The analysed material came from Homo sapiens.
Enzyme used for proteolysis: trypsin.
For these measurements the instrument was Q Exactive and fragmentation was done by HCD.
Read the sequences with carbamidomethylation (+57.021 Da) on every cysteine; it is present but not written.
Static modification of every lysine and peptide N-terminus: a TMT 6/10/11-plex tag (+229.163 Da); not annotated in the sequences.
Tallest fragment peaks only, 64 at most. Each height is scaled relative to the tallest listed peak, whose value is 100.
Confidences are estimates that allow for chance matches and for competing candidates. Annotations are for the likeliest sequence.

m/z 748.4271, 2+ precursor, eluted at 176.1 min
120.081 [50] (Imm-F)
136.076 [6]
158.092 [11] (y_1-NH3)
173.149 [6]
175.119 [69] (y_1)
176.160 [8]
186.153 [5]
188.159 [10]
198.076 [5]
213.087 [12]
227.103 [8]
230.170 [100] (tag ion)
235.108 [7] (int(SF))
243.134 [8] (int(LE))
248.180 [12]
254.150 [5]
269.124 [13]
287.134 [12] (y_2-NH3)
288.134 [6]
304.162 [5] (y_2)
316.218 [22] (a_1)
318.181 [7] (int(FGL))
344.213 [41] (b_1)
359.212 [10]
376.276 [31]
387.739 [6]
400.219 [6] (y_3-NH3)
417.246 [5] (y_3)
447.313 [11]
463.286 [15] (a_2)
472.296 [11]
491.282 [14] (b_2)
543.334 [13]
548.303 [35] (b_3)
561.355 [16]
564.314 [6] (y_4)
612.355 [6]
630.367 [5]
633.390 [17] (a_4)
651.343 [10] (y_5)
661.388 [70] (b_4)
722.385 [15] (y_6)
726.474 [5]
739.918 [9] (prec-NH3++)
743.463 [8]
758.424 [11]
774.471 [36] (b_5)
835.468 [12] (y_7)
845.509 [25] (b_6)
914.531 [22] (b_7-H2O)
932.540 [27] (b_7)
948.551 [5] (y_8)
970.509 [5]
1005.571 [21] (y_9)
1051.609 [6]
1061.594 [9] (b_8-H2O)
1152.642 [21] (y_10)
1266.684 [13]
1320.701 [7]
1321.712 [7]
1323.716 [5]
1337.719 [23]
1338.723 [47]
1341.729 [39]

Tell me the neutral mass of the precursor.
In daltons, 1494.840, from (m/z − 1.00728) × 2.

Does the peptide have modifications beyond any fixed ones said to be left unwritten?
None to report.

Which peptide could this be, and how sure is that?
NFGLIASFLER (99%)

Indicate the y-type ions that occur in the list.
y1, y2, y3, y4, y5, y6, y7, y8, y9 and y10.

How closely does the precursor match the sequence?
Expected m/z 748.4272; deviation -0.1 ppm.